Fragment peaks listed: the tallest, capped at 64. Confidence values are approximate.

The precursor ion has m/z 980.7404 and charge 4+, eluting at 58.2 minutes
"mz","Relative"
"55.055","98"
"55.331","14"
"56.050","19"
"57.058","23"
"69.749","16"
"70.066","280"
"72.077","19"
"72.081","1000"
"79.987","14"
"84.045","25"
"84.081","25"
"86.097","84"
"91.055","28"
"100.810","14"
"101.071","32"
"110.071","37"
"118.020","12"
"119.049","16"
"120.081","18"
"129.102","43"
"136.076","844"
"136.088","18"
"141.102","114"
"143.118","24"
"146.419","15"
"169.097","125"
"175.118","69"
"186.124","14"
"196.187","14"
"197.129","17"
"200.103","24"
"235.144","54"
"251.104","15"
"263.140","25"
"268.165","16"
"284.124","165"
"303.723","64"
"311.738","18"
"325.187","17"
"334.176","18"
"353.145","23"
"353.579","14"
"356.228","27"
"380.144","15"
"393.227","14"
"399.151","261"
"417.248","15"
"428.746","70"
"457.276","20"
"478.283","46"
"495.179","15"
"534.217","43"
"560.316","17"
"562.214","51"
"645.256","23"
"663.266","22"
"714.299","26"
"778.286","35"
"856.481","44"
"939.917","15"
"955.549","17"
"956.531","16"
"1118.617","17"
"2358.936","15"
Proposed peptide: KGAVTSIQAVYVPADDYTDPAPATTFAHLDATTNLER (90%)
Formula: C173H267N45O59 | Calculated monoisotopic mass: 3918.9276 Da | Error: +1.3 ppm | Explained intensity: 80% | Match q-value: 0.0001 | Source protein: ATP synthase subunit beta (atpD, A0A3F3H0Q5) | Residues: 292-328 | Observed mass: 3918.932 Da | Residues the ladder does not order: K1-G2, A3-V4, S6-Q8, V12-N34, L35-E36
Interpreted peaks: 175.12 is y1, 417.25 is y3, 186.12 is b2, 356.23 is b4, 457.28 is b5, 393.23 is b8(2+), 856.48 is b9, 428.75 is b9(2+), 955.55 is b10, 478.28 is b10(2+), 1118.62 is b11, 169.10 is b2-17, 120.08 is b3-18(2+), 197.13 is int(VP), 200.10 is int(QA), 235.14 is int(VY-28), 263.14 is int(VY), 268.17 is int(VPA), 284.12 is int(PAD), 334.18 is int(AVY), 380.14 is int(DYT), 399.15 is int(PADD), 562.21 is int(PADDY), 70.07 is Imm-P, 72.08 is Imm-V, 84.05 is Imm-E-18, 84.08 is Imm-K-17, 86.10 is Imm-L/I, 101.07 is Imm-Q, 110.07 is Imm-H, 136.08 is Imm-Y

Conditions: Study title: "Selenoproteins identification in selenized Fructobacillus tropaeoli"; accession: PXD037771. The biological material was derived from Fructobacillus tropaeoli. Recorded for this sample: strain: CRL 2034; material: cell-free extract; medium: MRSf; time: 24 h growth; extract: size-exclusion chromatography selenium peak fraction, trypsin digest. Proteins were subjected to digestion with trypsin. The instrument was Q Exactive HF, and the fragmentation method was HCD.